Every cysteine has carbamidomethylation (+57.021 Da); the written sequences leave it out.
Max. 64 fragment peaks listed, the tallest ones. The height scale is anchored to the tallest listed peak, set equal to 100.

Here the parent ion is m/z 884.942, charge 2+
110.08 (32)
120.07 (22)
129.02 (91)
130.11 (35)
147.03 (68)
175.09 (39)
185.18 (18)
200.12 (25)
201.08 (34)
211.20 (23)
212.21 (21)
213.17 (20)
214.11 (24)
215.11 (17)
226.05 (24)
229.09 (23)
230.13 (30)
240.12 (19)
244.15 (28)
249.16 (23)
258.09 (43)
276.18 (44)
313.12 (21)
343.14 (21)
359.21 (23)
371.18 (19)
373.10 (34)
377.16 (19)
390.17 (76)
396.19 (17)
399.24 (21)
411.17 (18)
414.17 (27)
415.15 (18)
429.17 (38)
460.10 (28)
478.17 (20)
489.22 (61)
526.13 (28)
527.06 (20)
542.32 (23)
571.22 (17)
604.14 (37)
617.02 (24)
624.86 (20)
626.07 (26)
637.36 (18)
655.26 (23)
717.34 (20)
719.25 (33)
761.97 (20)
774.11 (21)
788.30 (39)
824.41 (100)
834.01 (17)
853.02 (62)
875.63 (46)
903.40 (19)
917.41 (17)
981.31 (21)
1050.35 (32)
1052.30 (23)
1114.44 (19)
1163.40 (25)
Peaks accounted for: 147.03 = y1 +K, 276.18 = y2 +E, 390.17 = y3 +N, 489.22 = y4 +V, 604.14 = y5 +D, 717.34 = y6 +L, 788.30 = y7 +A, 903.40 = y8 +D, 1050.35 = y9 +F, 1163.40 = y10 +I, 230.13 = b2 +KT, 377.16 = b3 +M[Oxidation], 478.17 = b4 +T, 719.25 = b6 +QI, 981.31 = b8 +FD, 1052.30 = b9 +A, 129.02 = y1-H2O, 258.09 = y2-H2O, 373.10 = y3-NH3, 460.10 = b4-H2O, 875.63 = precursor-H2O++, 120.07 = immonium F
Match: KTM[Oxidation]TQIFDALDVNEK [99%]
Mods: oxidation on M3
Elemental formula: C76H125N19O27S
Explained intensity: 43%
Bonds covered: 13 of 14
Source protein: N-acetyltransferase domain-containing protein (SPN3US_0191, G5DET4)
Taxon: Salmonella phage
Precursor neutral mass: 1767.869 Da
Stretches of unproven order: K1-T2

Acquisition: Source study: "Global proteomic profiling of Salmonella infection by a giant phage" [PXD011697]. Sample from Salmonella phage SPN3US. Experimental condition: material: cells; medium: M9CA medium with glucose. Cleavage enzyme: trypsin. Run on Orbitrap Fusion Lumos. The fragment scans are low resolution (about ±0.5 m/z).